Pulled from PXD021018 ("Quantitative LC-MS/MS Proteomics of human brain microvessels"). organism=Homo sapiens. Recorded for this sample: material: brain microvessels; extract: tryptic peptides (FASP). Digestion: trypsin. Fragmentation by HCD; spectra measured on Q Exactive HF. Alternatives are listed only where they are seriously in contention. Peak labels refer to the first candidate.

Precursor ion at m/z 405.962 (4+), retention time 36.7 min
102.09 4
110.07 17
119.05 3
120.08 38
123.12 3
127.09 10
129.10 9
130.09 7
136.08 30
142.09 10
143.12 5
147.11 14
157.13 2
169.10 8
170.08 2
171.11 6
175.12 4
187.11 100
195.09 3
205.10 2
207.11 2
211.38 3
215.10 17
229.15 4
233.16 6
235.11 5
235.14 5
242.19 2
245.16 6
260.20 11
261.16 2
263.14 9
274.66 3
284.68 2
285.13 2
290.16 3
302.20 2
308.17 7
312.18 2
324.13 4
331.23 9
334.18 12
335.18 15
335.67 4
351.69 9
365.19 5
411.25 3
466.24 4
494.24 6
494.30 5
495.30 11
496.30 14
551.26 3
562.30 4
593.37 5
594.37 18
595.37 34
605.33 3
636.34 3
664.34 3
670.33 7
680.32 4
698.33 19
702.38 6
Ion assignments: 110.07 is Imm-H, 120.08 is Imm-F, 136.08 is Imm-Y, 175.12 is y1, 233.16 is a2, 261.16 is b2, 274.66 is y4++, 312.18 is y2, 351.69 is y6++, 411.25 is y3, 605.33 is y5, 702.38 is y6
Peptide candidates:
#1 FLEPAYPTPGHVHR (prob. 0.85)
Monoisotopic mass: 1619.8209 Da
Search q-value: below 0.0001
Precursor neutral mass: 1619.819 Da
Termini: one end was not made by the enzyme